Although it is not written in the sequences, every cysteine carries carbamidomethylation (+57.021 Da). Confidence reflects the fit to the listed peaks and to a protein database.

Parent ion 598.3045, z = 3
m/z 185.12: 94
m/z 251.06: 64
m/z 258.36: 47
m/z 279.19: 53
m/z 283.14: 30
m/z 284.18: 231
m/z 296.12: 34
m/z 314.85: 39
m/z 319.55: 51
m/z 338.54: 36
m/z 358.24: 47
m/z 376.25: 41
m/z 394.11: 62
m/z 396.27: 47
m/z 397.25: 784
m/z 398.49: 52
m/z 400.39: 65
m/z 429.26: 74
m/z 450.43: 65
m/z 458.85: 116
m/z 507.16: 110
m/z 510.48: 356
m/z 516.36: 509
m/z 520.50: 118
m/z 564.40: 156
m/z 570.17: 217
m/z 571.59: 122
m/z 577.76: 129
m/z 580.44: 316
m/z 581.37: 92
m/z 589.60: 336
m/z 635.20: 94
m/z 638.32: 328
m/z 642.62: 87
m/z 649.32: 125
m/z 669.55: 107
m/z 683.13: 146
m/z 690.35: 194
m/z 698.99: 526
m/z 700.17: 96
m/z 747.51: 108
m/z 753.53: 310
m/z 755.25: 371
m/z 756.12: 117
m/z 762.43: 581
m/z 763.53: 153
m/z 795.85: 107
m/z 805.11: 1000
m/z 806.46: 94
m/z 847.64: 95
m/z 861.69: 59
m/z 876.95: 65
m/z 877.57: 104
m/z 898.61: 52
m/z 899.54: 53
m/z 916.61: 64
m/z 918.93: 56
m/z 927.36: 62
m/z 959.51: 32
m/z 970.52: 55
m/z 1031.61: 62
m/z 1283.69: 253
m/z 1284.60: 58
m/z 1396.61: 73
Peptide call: ALEDYGIDYDQIIVR(+10), near certain
Modifications: a heavy SILAC label on R15
Chemical formula: C74[13C]6H123N15[15N]4O27
Calculated monoisotopic mass: 1791.8918 Da
Error: -0.1 ppm
Share of listed intensity explained: 66%
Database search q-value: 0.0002
Observed mass: 1791.892 Da
Peak annotations:
m/z 185.12: 94 "y1+ or b2+"
m/z 251.06: 64 "?"
m/z 258.36: 47 "?"
m/z 279.19: 53 "?"
m/z 283.14: 30 "?"
m/z 284.18: 231 "y2+"
m/z 296.12: 34 "b3-H2O+"
m/z 314.85: 39 "?"
m/z 319.55: 51 "?"
m/z 338.54: 36 "?"
m/z 358.24: 47 "?"
m/z 376.25: 41 "?"
m/z 394.11: 62 "?"
m/z 396.27: 47 "?"
m/z 397.25: 784 "y3+"
m/z 398.49: 52 "?"
m/z 400.39: 65 "?"
m/z 429.26: 74 "b4+"
m/z 450.43: 65 "?"
m/z 458.85: 116 "y7++"
m/z 507.16: 110 "?"
m/z 510.48: 356 "y4+"
m/z 516.36: 509 "y8++"
m/z 520.50: 118 "?"
m/z 564.40: 156 "?"
m/z 570.17: 217 "?"
m/z 571.59: 122 "?"
m/z 577.76: 129 "?"
m/z 580.44: 316 "?"
m/z 581.37: 92 "?"
m/z 589.60: 336 "?"
m/z 635.20: 94 "?"
m/z 638.32: 328 "y5+"
m/z 642.62: 87 "b11++"
m/z 649.32: 125 "b6+"
m/z 669.55: 107 "?"
m/z 683.13: 146 "y11++"
m/z 690.35: 194 "?"
m/z 698.99: 526 "b12++"
m/z 700.17: 96 "?"
m/z 747.51: 108 "?"
m/z 753.53: 310 "y6+"
m/z 755.25: 371 "b13++"
m/z 756.12: 117 "?"
m/z 762.43: 581 "b7+"
m/z 763.53: 153 "b7+ M+1"
m/z 795.85: 107 "b14-H2O++ or y13-H2O++"
m/z 805.11: 1000 "y13++ or b14++"
m/z 806.46: 94 "?"
m/z 847.64: 95 "?"
m/z 861.69: 59 "y14++"
m/z 876.95: 65 "?"
m/z 877.57: 104 "b8+"
m/z 898.61: 52 "y7-H2O+"
m/z 899.54: 53 "y7-NH3+"
m/z 916.61: 64 "y7+"
m/z 918.93: 56 "?"
m/z 927.36: 62 "?"
m/z 959.51: 32 "?"
m/z 970.52: 55 "?"
m/z 1031.61: 62 "y8+"
m/z 1283.69: 253 "b11+"
m/z 1284.60: 58 "b11+ M+1"
m/z 1396.61: 73 "b12+"

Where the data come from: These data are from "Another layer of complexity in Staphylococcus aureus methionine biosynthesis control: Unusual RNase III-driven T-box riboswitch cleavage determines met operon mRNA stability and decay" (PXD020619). The sample analysed here came from Staphylococcus aureus subsp. aureus str. Newman. Experimental condition: strain: Newman; material: cells; medium: chemically defined medium without methionine; treatment: methionine addition after methionine deprivation; dose: 10 mM methionine. Digestion protease: trypsin. Fragment m/z values are accurate only to about 0.5.